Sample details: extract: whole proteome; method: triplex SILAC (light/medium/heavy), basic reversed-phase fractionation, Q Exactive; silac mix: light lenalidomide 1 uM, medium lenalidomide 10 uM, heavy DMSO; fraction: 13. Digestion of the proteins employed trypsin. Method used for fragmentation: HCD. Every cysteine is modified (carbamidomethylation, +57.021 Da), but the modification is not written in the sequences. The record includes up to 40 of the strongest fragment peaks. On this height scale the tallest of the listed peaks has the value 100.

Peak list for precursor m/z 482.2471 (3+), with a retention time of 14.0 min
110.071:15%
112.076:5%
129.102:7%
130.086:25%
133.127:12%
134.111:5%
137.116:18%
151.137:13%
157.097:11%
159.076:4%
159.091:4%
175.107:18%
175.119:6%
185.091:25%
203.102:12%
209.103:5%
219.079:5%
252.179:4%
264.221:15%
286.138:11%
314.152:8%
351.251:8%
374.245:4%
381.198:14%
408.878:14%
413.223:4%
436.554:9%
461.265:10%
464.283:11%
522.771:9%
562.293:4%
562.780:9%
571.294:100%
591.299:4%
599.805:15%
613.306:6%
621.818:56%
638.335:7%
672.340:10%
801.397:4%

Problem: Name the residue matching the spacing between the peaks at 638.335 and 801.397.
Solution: The gap is 163.062, which matches tyrosine (Y), residue mass 163.063.

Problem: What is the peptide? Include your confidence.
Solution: TTTPSRYPQHTR (firm, 99%)

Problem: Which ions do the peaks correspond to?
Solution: imm. H at 110.071; a2 at 175.107; y1 at 175.119; b2-H2O at 185.091; b2 at 203.102; b3-H2O at 286.138; y9+++ at 381.198; y3 at 413.223; y8++ at 522.771; y9-H2O++ at 562.293; y9-NH3++ at 562.780; y9++ at 571.294; y10-NH3++ at 613.306; y10++ at 621.818; y5 at 638.335; y11++ at 672.340; y6 at 801.397